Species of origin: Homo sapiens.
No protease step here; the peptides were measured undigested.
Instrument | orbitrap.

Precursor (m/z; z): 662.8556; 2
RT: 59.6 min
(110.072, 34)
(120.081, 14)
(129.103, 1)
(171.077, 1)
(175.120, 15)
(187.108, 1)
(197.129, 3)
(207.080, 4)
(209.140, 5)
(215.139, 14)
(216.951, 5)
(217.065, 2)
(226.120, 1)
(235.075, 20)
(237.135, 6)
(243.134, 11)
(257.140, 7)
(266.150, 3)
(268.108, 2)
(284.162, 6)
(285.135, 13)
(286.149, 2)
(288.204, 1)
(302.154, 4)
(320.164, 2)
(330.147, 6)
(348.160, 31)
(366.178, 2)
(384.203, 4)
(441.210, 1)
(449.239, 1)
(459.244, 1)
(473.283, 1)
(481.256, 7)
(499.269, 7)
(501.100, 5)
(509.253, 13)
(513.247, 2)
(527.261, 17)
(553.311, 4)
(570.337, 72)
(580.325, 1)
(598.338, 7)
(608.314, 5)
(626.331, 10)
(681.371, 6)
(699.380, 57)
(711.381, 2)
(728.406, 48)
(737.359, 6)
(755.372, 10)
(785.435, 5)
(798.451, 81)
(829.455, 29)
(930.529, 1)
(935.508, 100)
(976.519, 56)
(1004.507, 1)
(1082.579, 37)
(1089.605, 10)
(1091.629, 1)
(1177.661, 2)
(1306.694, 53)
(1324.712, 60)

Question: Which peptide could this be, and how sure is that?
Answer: ELFHVEPGLQR [0.99]

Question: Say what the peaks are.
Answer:
175.12 y1 +R
473.28 y4 +GLQ
570.34 y5 +P
699.38 y6 +E
798.45 y7 +V
935.51 y8 +H
1082.58 y9 +F
598.34 y10++ +L
243.13 b2 +EL
527.26 b4 +FH
626.33 b5 +V
755.37 b6 +E
286.15 y2-NH3
553.31 y5-NH3
681.37 y6-H2O
1177.66 y10-H2O
509.25 b4-H2O
608.31 b5-H2O
737.36 b6-H2O
215.14 a2
499.27 a4
1324.71 p
209.14 int(HV-CO)
237.14 int(HV)
257.14 int(FH-CO)
285.14 int(FH)
366.18 int(HVE)
384.20 int(FHV)
513.25 int(FHVE)
110.07 immonium H
120.08 immonium F

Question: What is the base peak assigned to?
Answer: The identity of the m/z 935.508 peak is y8: the last 8 residues (HVEPGLQR), charge 1+.